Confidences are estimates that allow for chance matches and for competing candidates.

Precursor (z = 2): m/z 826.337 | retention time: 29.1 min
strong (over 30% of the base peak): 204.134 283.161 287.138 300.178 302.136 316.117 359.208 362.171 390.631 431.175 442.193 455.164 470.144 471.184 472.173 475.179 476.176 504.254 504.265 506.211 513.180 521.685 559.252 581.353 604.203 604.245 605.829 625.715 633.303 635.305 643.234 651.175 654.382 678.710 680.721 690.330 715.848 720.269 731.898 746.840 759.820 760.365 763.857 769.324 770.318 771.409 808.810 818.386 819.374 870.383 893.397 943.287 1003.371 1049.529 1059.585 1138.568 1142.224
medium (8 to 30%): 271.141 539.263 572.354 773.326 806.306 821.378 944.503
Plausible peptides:
1) DPFDQDDWEHYGK - 70%
Observed mass: 1650.659 Da
Peak annotations: 204.13 (y2); 475.18 (b4); 504.25 (y4); 633.30 (y5); 643.23 (b10++); 759.82 (y12-H2O++); 819.37 (y6)

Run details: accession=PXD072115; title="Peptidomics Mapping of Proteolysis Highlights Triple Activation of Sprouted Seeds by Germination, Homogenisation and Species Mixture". MS/MS acquired on timsTOF Pro.